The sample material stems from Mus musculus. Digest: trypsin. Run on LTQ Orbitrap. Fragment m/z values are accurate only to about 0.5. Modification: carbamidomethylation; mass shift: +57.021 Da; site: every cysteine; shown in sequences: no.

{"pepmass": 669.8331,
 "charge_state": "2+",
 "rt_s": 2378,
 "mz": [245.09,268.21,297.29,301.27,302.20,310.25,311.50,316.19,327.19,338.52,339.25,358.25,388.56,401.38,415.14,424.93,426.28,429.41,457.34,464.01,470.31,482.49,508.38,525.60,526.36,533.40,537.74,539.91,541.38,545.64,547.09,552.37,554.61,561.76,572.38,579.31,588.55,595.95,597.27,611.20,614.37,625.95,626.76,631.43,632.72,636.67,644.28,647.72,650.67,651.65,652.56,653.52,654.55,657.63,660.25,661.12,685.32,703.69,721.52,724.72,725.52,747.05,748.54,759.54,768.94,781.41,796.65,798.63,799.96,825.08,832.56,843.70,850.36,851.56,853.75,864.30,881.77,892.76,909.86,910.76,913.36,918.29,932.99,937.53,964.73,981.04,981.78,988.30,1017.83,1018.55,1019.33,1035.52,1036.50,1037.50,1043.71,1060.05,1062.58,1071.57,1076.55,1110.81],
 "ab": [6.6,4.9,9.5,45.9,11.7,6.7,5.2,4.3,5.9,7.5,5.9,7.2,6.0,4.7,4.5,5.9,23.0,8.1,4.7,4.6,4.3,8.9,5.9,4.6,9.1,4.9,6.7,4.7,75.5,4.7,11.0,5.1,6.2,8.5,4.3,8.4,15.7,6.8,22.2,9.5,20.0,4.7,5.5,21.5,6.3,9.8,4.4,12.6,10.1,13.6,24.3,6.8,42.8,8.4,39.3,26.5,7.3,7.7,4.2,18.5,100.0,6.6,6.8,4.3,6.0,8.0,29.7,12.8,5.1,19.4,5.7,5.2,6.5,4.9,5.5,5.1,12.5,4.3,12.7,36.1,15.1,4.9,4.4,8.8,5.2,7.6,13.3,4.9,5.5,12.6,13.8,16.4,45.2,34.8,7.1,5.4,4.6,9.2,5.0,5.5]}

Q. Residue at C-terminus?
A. Arginine, R.

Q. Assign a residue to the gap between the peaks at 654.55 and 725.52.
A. The peaks are 70.97 apart, matching alanine (A) with residue mass 71.04.

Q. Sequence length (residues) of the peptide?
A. 13 residues in total.

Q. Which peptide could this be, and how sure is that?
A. LDEANAALDSASR(+6.02), 0.99

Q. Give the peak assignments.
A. y2 = 268.21; y3 = 339.25; y4 = 426.28; y5 = 541.38; y6 = 654.55; y7 = 725.52; y8 = 796.65; y9 = 910.76; y10 = 981.78; y11 = 1110.81; b3 = 358.25; b4 = 429.41; b6 = 614.37; b7 = 685.32; b8 = 798.63; b11 = 1071.57; b5-17 = 526.36; b6-17 = 597.27; b8-17 = 781.41; a4 = 401.38

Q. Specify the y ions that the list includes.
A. y2, y3, y4, y5, y6, y7, y8, y9, y10 and y11.